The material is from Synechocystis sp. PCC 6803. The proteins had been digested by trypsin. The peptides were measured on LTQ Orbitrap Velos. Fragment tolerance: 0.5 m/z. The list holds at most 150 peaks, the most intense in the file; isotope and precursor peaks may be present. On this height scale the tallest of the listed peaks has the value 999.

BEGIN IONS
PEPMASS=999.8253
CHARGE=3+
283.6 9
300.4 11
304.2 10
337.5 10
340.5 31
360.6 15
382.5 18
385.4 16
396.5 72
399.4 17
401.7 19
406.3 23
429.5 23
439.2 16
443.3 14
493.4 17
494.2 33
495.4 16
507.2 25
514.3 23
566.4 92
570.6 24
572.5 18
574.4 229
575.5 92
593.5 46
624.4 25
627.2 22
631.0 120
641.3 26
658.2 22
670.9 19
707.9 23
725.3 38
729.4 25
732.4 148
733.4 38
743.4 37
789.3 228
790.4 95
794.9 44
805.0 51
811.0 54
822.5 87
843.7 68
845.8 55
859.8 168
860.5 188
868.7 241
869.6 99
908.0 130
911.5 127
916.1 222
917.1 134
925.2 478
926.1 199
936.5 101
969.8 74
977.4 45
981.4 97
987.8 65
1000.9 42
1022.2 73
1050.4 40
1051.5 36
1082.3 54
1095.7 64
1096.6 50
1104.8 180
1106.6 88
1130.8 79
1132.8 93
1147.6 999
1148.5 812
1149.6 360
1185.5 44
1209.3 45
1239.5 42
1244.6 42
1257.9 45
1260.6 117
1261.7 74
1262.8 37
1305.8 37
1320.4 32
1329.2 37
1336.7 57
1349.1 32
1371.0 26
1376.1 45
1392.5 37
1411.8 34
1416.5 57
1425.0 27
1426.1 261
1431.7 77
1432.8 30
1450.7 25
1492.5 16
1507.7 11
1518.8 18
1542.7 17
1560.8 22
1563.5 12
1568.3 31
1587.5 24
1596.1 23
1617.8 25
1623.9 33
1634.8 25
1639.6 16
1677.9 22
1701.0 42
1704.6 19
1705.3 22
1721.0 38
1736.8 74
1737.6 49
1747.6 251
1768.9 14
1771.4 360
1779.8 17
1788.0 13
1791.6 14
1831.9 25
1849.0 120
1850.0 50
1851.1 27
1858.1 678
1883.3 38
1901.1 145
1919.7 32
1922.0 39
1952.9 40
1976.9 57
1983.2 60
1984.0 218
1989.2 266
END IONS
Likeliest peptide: GNDQEAKDGVLQ[+0.9840]FYGLLPNFGPGAM[+15.9949]NVK isolated at M+1
Est. probability: 35%
Competing matches: GN[+0.9840]DQEAKDGVLQFYGLLPNFGPGAM[+15.9949]NVK isolated at M+1 (30%); GNDQEAKDGVLQFYGLLPN[+0.9840]FGPGAM[+15.9949]NVK isolated at M+1 (15%); GNDQ[+0.9840]EAKDGVLQFYGLLPNFGPGAM[+15.9949]NVK isolated at M+1 (5%)
Source protein: NAD(P)H-quinone oxidoreductase chain 5 (ndhF, Q55429)
Ions assigned (first sequence): 1147.6 (y(11)), 1148.5 (y(11) M+1), 925.2 (b(17) 2+), 1426.1 (b(27) 2+), 868.7 (b(16) 2+), 574.4 (y(11) 2+), 789.3 (y(8)), 1104.8 (b(20) 2+), 859.8 (b(16)-H2O 2+), 732.4 (y(7)), 631.0 (y(12) 2+), 1260.6 (y(12)), 936.5 (y(9)), 790.4 (y(8) M+1), 1132.8 (b(21) 2+), 1736.8 (b(16)), 1261.7 (y(12) M+1), 1983.2 (y(18)), 1737.6 (b(16) M+1), 1376.1 (b(26) 2+), 1239.5 (b(12)-NH3), 1050.4 (y(10)), 725.3 (b(7)-H2O), 733.4 (y(7) M+1), 743.4 (b(7)), 1623.9 (b(15)), 507.2 (y(4)), 1831.9 (b(17)-H2O)